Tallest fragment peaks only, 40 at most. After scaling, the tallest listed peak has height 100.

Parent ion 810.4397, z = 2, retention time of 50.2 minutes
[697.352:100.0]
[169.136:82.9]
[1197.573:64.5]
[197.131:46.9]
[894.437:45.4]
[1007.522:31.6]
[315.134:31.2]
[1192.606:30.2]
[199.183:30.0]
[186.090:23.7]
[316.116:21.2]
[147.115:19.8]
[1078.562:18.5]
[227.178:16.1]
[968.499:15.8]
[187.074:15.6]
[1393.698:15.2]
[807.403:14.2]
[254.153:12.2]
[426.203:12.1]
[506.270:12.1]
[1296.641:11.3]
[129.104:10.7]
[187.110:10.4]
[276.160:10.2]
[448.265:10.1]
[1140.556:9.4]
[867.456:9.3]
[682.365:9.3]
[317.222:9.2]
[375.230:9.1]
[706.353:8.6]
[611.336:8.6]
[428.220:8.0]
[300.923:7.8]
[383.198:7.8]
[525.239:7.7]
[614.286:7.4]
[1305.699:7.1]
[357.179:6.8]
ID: LLPVGGDTGQAYMGIK, 0.99
Chemical formula: C72H118N18O22S | Error: +16.0 ppm | Explained intensity: 44% | Bonds covered: 11 of 15 | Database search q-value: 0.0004 | From protein: Phosphotransferase family protein (RAK27_15640, A0AAW9JWT1) | Residues: 11-26 | Order not shown by the fragments: G6-D7, G9-Q10, G14-I15
Matched peaks: 147.115 -> y1 | 317.222 -> y3 | 448.265 -> y4 | 611.336 -> y5 | 682.365 -> y6 | 867.456 -> y8 | 968.499 -> y9 | 1140.556 -> y11 | 1197.573 -> y12 | 1296.641 -> y13 | 1393.698 -> y14 | 697.352 -> y14²⁺ | 227.178 -> b2 | 129.104 -> y1-H2O | 199.183 -> a2 | 254.153 -> internal-PVG | 426.203 -> internal-PVGGD
Likely also present: ANELNALSTAEMVEK/2 at m/z 810.41, with 186.090 -> b2 | 276.160 -> y2 | 315.134 -> b3 | 375.230 -> y3 | 428.220 -> b4 | 506.270 -> y4 | 706.353 -> y6 | 807.403 -> y7 | 894.437 -> y8 | 1007.522 -> y9 | 1078.562 -> y10 | 1192.606 -> y11

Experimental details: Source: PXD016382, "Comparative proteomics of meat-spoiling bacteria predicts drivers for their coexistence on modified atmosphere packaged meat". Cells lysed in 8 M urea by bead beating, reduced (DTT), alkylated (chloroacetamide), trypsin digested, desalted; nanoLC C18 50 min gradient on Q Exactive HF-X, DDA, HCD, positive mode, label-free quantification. Protein cleavage by trypsin. Acquisition: HCD on Q Exactive HF-X.